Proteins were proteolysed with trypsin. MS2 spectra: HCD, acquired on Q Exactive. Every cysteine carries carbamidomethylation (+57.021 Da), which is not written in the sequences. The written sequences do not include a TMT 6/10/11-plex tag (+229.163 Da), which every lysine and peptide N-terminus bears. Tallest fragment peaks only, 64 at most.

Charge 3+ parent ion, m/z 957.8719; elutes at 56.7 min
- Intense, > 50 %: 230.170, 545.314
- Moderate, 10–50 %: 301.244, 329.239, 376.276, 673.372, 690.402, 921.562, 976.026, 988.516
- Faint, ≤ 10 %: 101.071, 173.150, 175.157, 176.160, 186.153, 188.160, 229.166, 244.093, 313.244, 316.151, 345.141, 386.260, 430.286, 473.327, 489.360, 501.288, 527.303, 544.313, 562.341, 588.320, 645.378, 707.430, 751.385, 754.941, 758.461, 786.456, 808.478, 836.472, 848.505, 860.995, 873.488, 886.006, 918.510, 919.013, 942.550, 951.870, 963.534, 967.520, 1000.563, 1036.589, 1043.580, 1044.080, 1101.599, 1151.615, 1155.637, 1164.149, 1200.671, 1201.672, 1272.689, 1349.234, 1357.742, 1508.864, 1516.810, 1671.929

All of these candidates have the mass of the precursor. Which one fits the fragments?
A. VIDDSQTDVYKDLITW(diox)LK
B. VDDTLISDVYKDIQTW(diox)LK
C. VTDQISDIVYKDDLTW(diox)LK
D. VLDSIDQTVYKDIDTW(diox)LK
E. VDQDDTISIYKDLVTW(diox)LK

Answer: C
Matching the b and y ions to the spectrum gives 9 for A, 5 for B, 27 for C, 17 for D and 5 for E.

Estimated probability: 0.90
Peak assignments: 101.071 immonium Q, 230.170 cleaved tag, 244.093 internal DQ, 301.244 a1, 316.151 internal ISD, 329.239 b1, 345.141 internal TDQ, 376.276 y1, 430.286 b2, 489.360 y2, 527.303 b3-H2O, 545.314 b3, 588.320 internal KDD, 645.378 a4, 673.372 b4, 690.402 y3-NH3, 707.430 y3, 751.385 internal YKDD, 754.941 y8 2+, 758.461 a5, 786.456 b5, 808.478 y4, 836.472 y9 2+, 860.995 b11 2+, 873.488 b6, 886.006 y10 2+, 918.510 b12 2+, 919.013 b12 2+ M+1, 921.562 y5, 942.550 y11 2+, 951.870 p-H2O 3+, 967.520 b13-NH3 2+, 976.026 b13 2+, 988.516 b7, 1036.589 y6, 1043.580 y13 2+, 1044.080 y13 2+ M+1, 1101.599 b8, 1151.615 y7, 1155.637 y15-NH3 2+, 1164.149 y15 2+, 1200.671 b9, 1201.672 b9 M+1, 1508.864 y8, 1671.929 y9